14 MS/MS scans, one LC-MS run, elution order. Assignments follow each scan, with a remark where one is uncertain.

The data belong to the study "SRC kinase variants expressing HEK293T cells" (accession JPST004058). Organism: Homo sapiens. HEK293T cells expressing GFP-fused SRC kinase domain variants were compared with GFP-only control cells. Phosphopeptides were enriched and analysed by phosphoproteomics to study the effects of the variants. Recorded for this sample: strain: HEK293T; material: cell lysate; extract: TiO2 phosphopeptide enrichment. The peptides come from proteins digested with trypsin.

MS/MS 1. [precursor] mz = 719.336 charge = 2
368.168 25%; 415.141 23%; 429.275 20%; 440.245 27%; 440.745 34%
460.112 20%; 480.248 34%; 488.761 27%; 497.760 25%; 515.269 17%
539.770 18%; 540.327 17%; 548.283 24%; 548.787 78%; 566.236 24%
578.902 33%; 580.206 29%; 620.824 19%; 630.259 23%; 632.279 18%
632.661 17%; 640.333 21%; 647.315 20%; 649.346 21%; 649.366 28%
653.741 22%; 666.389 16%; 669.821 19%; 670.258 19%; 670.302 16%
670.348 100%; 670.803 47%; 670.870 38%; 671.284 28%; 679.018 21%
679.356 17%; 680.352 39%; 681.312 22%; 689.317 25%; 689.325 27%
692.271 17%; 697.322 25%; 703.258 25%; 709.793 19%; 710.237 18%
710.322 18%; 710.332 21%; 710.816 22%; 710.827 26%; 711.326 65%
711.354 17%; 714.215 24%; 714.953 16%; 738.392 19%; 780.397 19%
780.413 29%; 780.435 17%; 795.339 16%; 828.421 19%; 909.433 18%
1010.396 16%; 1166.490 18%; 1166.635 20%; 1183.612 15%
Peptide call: VY(ph)TDVNTHRPR, probability 95%
Modifications: phosphorylation on Y2; Backbone bonds with an ion: 8 of 10; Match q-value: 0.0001; Neutral mass: 1436.657 Da
Annotated peaks: 440.245 is y(7)²⁺ | 460.112 is internal Y(ph)TD | 488.761 is y(8)-H2O²⁺ | 497.760 is y(8)²⁺ | 539.770 is y(9)-NH3²⁺ | 548.283 is y(9)²⁺ | 632.279 is b(10)²⁺ | 649.346 is y(5)-NH3 | 666.389 is y(5) | 670.348 is precursor-H3PO4²⁺ | 710.332 is precursor-H2O²⁺ | 710.827 is precursor-NH3²⁺ | 780.413 is y(6) | 1010.396 is b(8) | 1166.490 is b(9)

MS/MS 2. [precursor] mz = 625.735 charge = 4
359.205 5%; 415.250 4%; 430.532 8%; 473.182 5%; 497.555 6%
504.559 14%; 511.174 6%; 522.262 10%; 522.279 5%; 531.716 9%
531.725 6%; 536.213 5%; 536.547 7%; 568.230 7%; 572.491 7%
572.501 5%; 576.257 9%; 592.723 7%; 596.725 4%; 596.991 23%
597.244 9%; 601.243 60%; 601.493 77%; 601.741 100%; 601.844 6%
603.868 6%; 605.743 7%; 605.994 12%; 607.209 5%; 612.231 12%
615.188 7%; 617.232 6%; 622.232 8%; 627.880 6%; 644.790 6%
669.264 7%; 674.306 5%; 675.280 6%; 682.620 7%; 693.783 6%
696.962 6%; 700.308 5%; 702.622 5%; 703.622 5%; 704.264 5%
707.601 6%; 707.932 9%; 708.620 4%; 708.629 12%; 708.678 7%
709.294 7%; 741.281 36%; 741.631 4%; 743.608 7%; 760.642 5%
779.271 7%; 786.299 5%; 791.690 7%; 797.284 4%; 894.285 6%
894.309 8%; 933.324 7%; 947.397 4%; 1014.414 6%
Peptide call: DYTY(ph)RDYGHS(ph)SSRDDYPSR, probability 15%; DY(ph)TYRDYGHS(ph)SSRDDYPSR, probability 15%; DYTY(ph)RDYGHSS(ph)SRDDYPSR, probability 10%; DY(ph)TYRDYGHSS(ph)SRDDYPSR, probability 10%
The peaks do not settle the modification site.
Neutral mass: 2498.911 Da
Annotated peaks for the leading candidate: 359.205 is y(3) | 522.262 is y(4) | 536.213 is y(13)³⁺ | 536.547 is y(13)³⁺ M+1 | 576.257 is y(10)-H3PO4²⁺ | 601.243 is precursor-H3PO4⁴⁺ | 601.493 is precursor-H3PO4⁴⁺ M+1 | 601.741 is precursor-H3PO4⁴⁺ M+2 | 617.232 is b(9)-H2O²⁺ | 644.790 is y(11)-H3PO4²⁺ | 693.783 is y(11)²⁺ | 704.264 is b(11)-H3PO4²⁺ | 707.601 is y(16)³⁺ | 707.932 is y(16)³⁺ M+1 | 741.281 is y(17)³⁺ | 779.271 is b(5) | 894.309 is b(6)

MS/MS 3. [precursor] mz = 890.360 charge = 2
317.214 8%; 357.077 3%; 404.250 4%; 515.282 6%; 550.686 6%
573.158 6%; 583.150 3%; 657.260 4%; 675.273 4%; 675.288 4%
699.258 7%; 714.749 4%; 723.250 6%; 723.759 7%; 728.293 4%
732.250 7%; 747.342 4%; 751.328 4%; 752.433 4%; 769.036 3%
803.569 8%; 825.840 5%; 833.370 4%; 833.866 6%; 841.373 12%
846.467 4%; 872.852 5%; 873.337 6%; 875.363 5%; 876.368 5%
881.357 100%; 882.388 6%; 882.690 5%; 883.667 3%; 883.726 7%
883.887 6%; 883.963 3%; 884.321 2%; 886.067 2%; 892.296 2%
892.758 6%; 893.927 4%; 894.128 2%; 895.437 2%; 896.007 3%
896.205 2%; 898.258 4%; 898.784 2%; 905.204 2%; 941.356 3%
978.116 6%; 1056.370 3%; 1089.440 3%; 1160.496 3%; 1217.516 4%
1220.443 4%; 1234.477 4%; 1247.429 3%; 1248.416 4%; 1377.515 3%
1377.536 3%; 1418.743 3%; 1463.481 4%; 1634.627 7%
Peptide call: EMEREAEY(ph)EESVAK, probability 99%
Modifications: phosphorylation on Y8; Backbone bonds with an ion: 7 of 13; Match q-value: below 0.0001; Taxon: Homo sapiens; Neutral mass: 1778.705 Da
Annotated peaks: 317.214 is y(3) | 404.250 is y(4) | 515.282 is y(5)-H2O | 550.686 is b(8)-H2O²⁺ | 573.158 is internal EAEY(ph) | 657.260 is b(5)-H2O | 675.273 is b(5) | 723.250 is b(11)-H2O²⁺ | 723.759 is b(11)-H2O²⁺ M+1 | 728.293 is b(6)-H2O | 732.250 is b(11)²⁺ | 751.328 is y(12)-H2O²⁺ | 825.840 is y(13)²⁺ | 841.373 is precursor-H3PO4²⁺ | 875.363 is b(7) | 876.368 is b(7) M+1 | 881.357 is precursor-H2O²⁺ | 1234.477 is y(10) | 1247.429 is b(9) | 1463.481 is b(11)

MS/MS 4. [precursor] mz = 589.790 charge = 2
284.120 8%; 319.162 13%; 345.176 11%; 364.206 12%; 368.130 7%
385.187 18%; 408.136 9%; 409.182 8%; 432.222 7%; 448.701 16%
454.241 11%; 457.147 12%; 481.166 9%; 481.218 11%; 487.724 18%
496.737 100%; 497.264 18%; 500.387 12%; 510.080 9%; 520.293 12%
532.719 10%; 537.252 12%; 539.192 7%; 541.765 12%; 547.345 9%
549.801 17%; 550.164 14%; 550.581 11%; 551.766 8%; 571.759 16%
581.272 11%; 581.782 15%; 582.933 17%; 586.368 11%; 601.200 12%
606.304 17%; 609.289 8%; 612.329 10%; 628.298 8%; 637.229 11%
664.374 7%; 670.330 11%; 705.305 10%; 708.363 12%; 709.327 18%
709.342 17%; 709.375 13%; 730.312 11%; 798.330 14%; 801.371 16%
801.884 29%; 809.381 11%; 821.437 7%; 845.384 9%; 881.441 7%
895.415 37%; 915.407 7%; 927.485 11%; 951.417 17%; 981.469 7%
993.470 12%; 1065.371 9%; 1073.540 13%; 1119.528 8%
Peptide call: RAPEPLY(ph)PR, probability 90%
Modifications: phosphorylation on Y7; Backbone bonds with an ion: 4 of 8; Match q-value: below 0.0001; Taxon: Homo sapiens; Neutral mass: 1177.565 Da
Annotated peaks: 454.241 is b(4) | 581.272 is precursor-NH3²⁺ | 628.298 is y(4) | 664.374 is b(6) | 951.417 is y(7)

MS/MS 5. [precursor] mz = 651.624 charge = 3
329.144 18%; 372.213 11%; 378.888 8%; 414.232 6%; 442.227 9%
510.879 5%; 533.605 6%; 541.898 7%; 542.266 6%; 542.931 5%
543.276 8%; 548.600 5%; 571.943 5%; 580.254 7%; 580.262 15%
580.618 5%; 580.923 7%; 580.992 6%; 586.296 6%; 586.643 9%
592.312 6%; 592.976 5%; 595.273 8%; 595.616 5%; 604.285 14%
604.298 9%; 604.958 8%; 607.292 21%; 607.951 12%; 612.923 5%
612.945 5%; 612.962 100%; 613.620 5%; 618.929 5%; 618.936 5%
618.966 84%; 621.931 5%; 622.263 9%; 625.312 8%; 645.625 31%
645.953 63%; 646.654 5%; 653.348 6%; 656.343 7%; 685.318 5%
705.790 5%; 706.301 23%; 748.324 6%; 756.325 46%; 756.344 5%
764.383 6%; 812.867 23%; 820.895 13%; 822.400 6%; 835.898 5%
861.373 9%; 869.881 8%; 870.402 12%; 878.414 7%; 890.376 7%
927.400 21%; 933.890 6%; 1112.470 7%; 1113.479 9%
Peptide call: VDNLTY(ph)RTS(ph)PDSLRR, probability 55%; VDNLTY(ph)RTSPDS(ph)LRR, probability 15%; VDNLTY(ph)RT(ph)SPDSLRR, probability 10%; VDNLTYRT(ph)S(ph)PDSLRR, probability 10%
The peaks do not settle the modification site.
Taxon: Homo sapiens; Neutral mass: 1951.850 Da
Annotated peaks for the leading candidate: 329.144 is b(3) | 372.213 is y(6)²⁺ | 414.232 is a(4) | 442.227 is b(4) | 543.276 is b(5) | 580.262 is y(13)³⁺ | 618.966 is precursor-H3PO4³⁺ | 645.625 is precursor-H2O³⁺ | 645.953 is precursor-NH3³⁺ | 705.790 is y(10)²⁺ | 706.301 is b(12)-H3PO4²⁺ | 756.325 is y(11)²⁺ | 812.867 is y(12)²⁺ | 820.895 is y(13)-H3PO4²⁺ | 861.373 is y(13)-NH3²⁺ | 869.881 is y(13)²⁺ | 878.414 is y(14)-H3PO4²⁺ | 927.400 is y(14)²⁺ | 1112.470 is b(9)-H3PO4 | 1113.479 is b(9)-H3PO4 M+1

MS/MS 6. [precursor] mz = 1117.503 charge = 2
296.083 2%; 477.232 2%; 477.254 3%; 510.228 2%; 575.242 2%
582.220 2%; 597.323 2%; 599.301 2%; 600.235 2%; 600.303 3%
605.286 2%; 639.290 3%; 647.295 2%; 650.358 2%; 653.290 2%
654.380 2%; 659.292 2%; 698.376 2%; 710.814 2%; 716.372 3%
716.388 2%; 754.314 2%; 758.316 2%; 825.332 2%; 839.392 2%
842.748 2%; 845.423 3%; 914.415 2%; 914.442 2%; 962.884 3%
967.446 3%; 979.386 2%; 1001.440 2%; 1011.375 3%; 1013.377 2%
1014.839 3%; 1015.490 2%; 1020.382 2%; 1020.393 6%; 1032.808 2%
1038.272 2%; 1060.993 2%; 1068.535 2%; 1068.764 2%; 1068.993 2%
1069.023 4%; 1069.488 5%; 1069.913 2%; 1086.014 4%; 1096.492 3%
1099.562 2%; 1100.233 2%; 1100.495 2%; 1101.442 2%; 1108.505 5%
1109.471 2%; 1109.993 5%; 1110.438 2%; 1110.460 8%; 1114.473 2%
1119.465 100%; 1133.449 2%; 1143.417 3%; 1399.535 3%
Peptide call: VSITSEVESTSNS(ph)PSSSSLQK, probability 15%; VSITSEVESTSNSPSSSS(ph)LQK, probability 15%; VSITSEVESTSNSPSSS(ph)SLQK, probability 10%; VSITSEVESTSNSPSS(ph)SSLQK, probability 10%
The peaks do not settle the modification site.
Neutral mass: 2232.991 Da
Annotated peaks for the leading candidate: 599.301 is b(6)-H2O | 698.376 is b(7)-H2O | 716.388 is b(7) | 845.423 is b(8) | 914.442 is b(9)-H2O | 1015.490 is b(10)-H2O | 1068.535 is precursor-H3PO4²⁺ | 1108.505 is precursor-H2O²⁺ | 1114.473 is y(10)

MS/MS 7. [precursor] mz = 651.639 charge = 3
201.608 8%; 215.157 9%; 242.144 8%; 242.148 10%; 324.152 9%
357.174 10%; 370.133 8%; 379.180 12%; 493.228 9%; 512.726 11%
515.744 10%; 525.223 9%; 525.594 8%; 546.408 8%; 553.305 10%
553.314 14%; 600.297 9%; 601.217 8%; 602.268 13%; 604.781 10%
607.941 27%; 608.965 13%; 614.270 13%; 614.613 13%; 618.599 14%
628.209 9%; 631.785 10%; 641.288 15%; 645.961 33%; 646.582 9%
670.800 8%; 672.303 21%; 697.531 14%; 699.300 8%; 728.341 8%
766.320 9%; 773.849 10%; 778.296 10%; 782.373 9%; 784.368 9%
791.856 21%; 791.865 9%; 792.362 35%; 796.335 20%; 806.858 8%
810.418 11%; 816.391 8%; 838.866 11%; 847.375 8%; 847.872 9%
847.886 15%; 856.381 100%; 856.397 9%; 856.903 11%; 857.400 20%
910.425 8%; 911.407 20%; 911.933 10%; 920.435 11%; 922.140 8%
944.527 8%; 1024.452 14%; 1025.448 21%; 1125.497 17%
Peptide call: LQEELNTTDLY(ph)SYRK, probability 85%; LQEELNTTDLYSY(ph)RK, probability 10%
The peaks do not settle the modification site.
Modifications: phosphorylation on Y11; Backbone bonds with an ion: 7 of 14; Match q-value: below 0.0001; Taxon: Homo sapiens; Neutral mass: 1951.895 Da
Annotated peaks for the leading candidate: 242.148 is b(2) | 357.174 is internal ELN | 512.726 is y(7)²⁺ | 553.314 is y(4) | 604.781 is y(9)-H2O²⁺ | 645.961 is precursor-NH3³⁺ | 670.800 is y(10)²⁺ | 791.865 is y(12)²⁺ | 796.335 is y(5) | 847.375 is y(13)-H2O²⁺ | 847.872 is y(13)-NH3²⁺ | 856.381 is y(13)²⁺ | 911.407 is y(14)-H2O²⁺ | 1024.452 is y(7) | 1125.497 is y(8)

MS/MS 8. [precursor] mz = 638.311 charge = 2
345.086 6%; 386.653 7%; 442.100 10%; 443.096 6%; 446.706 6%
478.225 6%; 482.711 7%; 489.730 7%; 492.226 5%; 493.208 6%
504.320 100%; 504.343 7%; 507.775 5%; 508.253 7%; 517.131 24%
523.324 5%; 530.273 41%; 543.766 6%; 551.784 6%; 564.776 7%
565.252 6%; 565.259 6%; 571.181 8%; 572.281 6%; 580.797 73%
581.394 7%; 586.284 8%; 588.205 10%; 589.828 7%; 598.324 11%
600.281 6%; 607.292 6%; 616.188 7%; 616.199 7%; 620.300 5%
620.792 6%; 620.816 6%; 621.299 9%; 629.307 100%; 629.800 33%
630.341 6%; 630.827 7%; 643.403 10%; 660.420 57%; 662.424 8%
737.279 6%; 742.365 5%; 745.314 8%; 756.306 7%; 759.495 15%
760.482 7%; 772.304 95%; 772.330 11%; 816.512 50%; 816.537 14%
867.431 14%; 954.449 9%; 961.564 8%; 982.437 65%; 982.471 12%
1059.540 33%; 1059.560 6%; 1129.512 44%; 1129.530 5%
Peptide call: DTY(ph)GVRPLFK, probability 99%
Modifications: phosphorylation on Y3; Backbone bonds with an ion: 8 of 9; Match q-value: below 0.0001; Taxon: Homo sapiens; Neutral mass: 1274.607 Da
Annotated peaks: 345.086 is internal TY(ph) | 386.653 is b(6)²⁺ | 442.100 is b(3)-H2O | 482.711 is b(8)-H2O²⁺ | 504.320 is y(4) | 517.131 is b(4) | 530.273 is y(8)²⁺ | 565.259 is b(9)²⁺ | 572.281 is y(9)-NH3²⁺ | 580.797 is y(9)²⁺ | 588.205 is a(5) | 616.199 is b(5) | 629.307 is precursor-H2O²⁺ | 629.800 is precursor-NH3²⁺ | 643.403 is y(5)-NH3 | 660.420 is y(5) | 759.495 is y(6) | 772.304 is b(6) | 816.512 is y(7) | 954.449 is a(8) | 982.437 is b(8) | 1059.540 is y(8) | 1129.512 is b(9)

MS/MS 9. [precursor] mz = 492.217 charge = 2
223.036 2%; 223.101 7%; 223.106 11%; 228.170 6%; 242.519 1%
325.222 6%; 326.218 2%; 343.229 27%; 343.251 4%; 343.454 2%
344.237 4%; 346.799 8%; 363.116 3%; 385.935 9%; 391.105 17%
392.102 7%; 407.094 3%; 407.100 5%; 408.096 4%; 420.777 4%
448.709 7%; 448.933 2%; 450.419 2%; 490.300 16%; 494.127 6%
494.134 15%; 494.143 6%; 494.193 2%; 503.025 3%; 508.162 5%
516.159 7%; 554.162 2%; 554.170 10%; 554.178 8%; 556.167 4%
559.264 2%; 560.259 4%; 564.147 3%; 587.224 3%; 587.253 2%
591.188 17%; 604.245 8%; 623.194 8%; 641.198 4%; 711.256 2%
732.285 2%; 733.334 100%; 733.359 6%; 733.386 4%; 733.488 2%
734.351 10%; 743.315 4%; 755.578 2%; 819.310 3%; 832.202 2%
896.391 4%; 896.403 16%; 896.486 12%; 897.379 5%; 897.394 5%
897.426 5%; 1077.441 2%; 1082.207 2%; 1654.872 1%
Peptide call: SYY(ph)FPVK, probability 99%
Modifications: phosphorylation on Y3; Backbone bonds with an ion: 4 of 6; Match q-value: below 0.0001; Taxon: Homo sapiens; Neutral mass: 982.419 Da
Annotated peaks: 223.106 is a(2) | 228.170 is y(2)-H2O | 325.222 is y(3)-H2O | 343.229 is y(3) | 391.105 is internal Y(ph)F | 407.100 is internal YY(ph) | 448.709 is y(6)²⁺ | 490.300 is y(4) | 494.134 is b(3) | 554.170 is internal YY(ph)F | 587.224 is internal Y(ph)FPV | 623.194 is b(4)-H2O | 641.198 is b(4) | 733.334 is y(5) | 819.310 is b(6)-H2O | 896.391 is y(6)

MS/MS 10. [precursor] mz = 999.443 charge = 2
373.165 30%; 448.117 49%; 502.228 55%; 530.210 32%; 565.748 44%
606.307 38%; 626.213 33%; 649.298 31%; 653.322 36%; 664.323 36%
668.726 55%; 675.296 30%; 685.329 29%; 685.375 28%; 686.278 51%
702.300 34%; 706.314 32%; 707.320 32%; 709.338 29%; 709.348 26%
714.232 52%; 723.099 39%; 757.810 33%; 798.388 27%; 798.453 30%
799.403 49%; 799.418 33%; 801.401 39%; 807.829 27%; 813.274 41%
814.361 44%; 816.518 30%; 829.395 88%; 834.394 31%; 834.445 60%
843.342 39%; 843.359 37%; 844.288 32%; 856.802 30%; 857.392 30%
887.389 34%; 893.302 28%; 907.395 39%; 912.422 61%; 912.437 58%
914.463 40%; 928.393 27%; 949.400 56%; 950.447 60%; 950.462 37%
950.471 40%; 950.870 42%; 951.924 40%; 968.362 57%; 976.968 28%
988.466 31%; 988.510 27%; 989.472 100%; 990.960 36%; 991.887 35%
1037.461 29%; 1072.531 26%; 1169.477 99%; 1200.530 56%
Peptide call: SVDALDDLT(ph)PPSTAESGSR, probability 85%
Modifications: phosphorylation on T9; Backbone bonds with an ion: 4 of 18; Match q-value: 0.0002; Taxon: Homo sapiens; Neutral mass: 1996.871 Da
Annotated peaks: 373.165 is b(4) | 707.320 is y(7) | 829.395 is b(8) | 857.392 is y(17)-H3PO4²⁺ | 912.437 is b(9)-H3PO4 | 950.447 is precursor-H3PO4²⁺ | 988.466 is y(10) | 1169.477 is y(11)

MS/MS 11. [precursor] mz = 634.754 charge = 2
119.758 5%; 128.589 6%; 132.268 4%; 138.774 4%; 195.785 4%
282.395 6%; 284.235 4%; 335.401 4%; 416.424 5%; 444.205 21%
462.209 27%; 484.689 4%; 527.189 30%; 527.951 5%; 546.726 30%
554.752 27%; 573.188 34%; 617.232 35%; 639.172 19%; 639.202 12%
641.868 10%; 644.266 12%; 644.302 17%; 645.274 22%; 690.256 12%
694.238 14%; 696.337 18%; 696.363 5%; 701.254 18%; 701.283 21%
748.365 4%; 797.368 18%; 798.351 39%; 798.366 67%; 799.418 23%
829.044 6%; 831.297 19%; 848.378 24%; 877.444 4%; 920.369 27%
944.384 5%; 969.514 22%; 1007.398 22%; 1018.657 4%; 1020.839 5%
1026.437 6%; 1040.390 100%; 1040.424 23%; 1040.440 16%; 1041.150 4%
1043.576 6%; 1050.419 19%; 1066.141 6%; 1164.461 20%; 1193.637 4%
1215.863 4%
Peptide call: DLY(ph)TQFMDR, probability 95%
Modifications: phosphorylation on Y3; Backbone bonds with an ion: 4 of 8; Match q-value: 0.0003; Taxon: Homo sapiens; Neutral mass: 1267.493 Da
Annotated peaks: 573.188 is b(4) | 701.254 is b(5) | 797.368 is y(6) | 831.297 is b(6)-NH3 | 1040.390 is y(7)

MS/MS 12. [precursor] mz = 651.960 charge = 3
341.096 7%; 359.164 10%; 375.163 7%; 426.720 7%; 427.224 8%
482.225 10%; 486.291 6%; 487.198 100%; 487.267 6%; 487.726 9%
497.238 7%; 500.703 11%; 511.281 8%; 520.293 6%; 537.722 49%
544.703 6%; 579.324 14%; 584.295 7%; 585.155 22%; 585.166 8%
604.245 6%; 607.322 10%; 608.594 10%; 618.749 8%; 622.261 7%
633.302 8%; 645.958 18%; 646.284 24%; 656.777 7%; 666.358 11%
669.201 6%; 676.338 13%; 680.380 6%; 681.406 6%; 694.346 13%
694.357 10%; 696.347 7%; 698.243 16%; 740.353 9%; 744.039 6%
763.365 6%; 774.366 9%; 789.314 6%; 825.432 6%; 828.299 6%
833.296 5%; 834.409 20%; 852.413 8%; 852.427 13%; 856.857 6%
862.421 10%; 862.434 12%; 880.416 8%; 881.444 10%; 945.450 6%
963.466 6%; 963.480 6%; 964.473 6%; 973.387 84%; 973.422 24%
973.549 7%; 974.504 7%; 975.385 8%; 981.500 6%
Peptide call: LQHDLSWTPY(ph)EDIEK, probability 90%
Modifications: phosphorylation on Y10; Backbone bonds with an ion: 6 of 14; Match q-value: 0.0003; Taxon: Homo sapiens; Neutral mass: 1952.858 Da
Annotated peaks: 375.163 is internal SWT | 487.198 is y(7)²⁺ | 537.722 is y(8)²⁺ | 579.324 is a(5) | 585.155 is internal PY(ph)ED | 607.322 is b(5) | 622.261 is y(9)-NH3²⁺ | 633.302 is y(5) | 645.958 is precursor-H2O³⁺ | 646.284 is precursor-NH3³⁺ | 666.358 is a(6) | 676.338 is b(6)-H2O | 694.357 is b(6) | 698.243 is internal PY(ph)EDI | 856.857 is y(13)²⁺ | 862.421 is b(7)-H2O | 880.416 is b(7) | 963.466 is b(8)-H2O | 964.473 is b(8)-H2O M+1 | 973.387 is y(7)

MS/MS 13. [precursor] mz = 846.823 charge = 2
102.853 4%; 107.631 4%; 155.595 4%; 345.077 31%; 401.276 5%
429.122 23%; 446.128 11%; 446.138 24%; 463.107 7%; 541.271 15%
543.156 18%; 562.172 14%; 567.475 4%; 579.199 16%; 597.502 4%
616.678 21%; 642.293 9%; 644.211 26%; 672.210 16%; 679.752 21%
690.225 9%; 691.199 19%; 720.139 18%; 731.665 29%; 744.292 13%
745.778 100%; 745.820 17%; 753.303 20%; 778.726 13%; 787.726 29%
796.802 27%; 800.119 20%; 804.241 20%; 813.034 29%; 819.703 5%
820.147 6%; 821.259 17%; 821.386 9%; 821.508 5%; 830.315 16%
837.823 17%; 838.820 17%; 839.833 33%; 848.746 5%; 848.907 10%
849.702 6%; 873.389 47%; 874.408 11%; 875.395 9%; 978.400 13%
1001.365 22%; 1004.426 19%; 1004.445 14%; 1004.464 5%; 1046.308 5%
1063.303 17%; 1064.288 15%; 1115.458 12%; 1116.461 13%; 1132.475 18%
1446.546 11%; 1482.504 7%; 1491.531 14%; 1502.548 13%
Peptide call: TTY(ph)DQMY(ph)NDLLR, probability 85%; TT(ph)YDQMY(ph)NDLLR, probability 5%; T(ph)TYDQMY(ph)NDLLR, probability 5%
The peaks do not settle the modification site.
Modifications: phosphorylation on Y3 and phosphorylation on Y7; Backbone bonds with an ion: 6 of 11; Taxon: Homo sapiens; Neutral mass: 1691.631 Da
Annotated peaks for the leading candidate: 446.128 is b(3) | 543.156 is b(4)-H2O | 745.778 is y(10)²⁺ | 837.823 is precursor-H2O²⁺ | 873.389 is y(6) | 1004.426 is y(7) | 1063.303 is b(7) | 1115.458 is y(8)-NH3 | 1116.461 is y(8)-NH3 M+1 | 1132.475 is y(8)

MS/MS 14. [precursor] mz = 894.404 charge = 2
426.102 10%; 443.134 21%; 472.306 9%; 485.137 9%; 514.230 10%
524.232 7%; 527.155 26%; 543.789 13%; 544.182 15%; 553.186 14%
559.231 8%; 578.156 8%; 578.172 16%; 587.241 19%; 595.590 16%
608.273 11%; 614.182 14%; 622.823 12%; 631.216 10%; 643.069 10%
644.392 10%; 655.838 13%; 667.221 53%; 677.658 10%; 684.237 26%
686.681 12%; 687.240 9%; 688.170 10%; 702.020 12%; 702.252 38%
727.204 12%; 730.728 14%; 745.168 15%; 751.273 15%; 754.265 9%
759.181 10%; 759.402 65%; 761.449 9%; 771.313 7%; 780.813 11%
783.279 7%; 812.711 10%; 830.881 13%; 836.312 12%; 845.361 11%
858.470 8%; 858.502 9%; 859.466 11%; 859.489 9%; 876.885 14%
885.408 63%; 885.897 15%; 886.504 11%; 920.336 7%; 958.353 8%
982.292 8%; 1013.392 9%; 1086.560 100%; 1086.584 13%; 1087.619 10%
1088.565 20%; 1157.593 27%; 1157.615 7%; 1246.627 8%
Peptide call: QAY(ph)TSAPMVDNELLR, probability 90%
Modifications: phosphorylation on Y3; Backbone bonds with an ion: 6 of 14; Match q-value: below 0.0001; Taxon: Homo sapiens; Neutral mass: 1786.793 Da
Annotated peaks: 426.102 is b(3)-NH3 | 443.134 is b(3) | 527.155 is b(4)-NH3 | 543.789 is y(9)²⁺ | 544.182 is b(4) | 614.182 is b(5)-NH3 | 622.823 is y(11)²⁺ | 631.216 is b(5) | 684.237 is b(6)-H2O | 702.252 is b(6) | 759.402 is y(6) | 858.470 is y(7) | 885.408 is precursor-H2O²⁺ | 885.897 is precursor-NH3²⁺ | 1086.560 is y(9) | 1157.593 is y(10)